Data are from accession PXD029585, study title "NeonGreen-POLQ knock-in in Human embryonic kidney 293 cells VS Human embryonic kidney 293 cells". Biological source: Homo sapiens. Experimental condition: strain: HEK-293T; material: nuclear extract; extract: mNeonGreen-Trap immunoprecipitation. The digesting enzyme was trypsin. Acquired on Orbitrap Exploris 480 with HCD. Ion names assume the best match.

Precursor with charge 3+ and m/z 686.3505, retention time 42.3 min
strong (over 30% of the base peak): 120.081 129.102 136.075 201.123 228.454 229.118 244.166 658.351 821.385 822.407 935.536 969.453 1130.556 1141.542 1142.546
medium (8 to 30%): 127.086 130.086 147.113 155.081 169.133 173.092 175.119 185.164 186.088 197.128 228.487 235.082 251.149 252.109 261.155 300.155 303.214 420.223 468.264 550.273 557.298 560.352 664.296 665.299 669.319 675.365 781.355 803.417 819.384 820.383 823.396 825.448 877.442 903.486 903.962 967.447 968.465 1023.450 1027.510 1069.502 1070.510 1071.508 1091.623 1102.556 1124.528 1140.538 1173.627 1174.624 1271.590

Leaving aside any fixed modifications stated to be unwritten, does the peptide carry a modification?
No modification to report.

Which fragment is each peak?
175.12 y1, 303.21 y2, 560.35 y4, 935.54 y7, 1091.62 y9, 252.11 b2, 781.36 b7, 1023.45 b10, 658.35 y5-NH3, 235.08 b2-NH3, 120.08 imm(F)

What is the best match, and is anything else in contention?
NHEDTLANAGVLFDKEKR (99%)

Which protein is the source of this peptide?
Zinc finger protein 536 (ZNF536, O15090), residues 547 to 564.